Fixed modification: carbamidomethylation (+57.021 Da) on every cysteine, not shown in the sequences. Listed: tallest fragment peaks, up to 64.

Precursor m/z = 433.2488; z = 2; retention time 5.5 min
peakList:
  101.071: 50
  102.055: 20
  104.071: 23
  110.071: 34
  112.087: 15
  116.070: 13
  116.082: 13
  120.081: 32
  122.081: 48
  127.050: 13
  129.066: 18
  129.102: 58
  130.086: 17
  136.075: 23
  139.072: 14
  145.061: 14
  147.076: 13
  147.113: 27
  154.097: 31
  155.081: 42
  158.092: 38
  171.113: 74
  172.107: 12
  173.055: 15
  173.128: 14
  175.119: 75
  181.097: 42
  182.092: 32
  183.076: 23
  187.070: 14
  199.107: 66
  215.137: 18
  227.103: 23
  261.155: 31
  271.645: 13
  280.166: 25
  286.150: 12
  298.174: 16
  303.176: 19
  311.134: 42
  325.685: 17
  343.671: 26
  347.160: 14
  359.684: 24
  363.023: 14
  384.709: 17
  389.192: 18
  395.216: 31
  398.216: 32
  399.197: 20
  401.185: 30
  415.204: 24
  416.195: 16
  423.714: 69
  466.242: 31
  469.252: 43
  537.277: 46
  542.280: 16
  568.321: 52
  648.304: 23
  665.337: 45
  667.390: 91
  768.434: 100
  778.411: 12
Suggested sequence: PTVVAHGGK
Match confidence: confident, 99%
Mods: none; Formula: C38H64N12O11; Precursor mass error: +1.5 ppm; Intensity explained: 39%; Source protein: Adenosine kinase (AXG93_48s1130, A0A176VX86); Organism: Marchantia polymorpha; Precursor neutral mass: 864.483 Da; Order not fixed by the main ion series: none
Assignments:
- H immonium, 110.071
- y1-H2O, 129.102
- y1-NH3, 130.086
- y1, 147.113
- a2, 171.113
- b2-H2O, 181.097
- b2, 199.107
- y3, 261.155
- b3-H2O, 280.166
- b3, 298.174
- b6 2+, 303.176
- y7-NH3 2+, 325.685
- y4, 398.216
- y5, 469.252
- y6, 568.321
- y7, 667.390
- y8, 768.434

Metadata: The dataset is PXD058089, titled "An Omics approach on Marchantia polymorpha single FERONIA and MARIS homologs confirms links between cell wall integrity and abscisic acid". This one is from Marchantia polymorpha. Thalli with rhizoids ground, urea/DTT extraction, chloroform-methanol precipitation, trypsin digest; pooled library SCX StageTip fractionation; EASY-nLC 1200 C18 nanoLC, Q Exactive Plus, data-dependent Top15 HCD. Sample details: run type: fraction series; material: thallus with rhizoids; pooled conditions: Tak-1, Tak-2, Mpfer-1, Mpmri-1; extract: strong cation exchange fractionation; fraction: SCX fraction 6. Proteins were cut into peptides with trypsin. Instrument: Q Exactive Plus, HCD.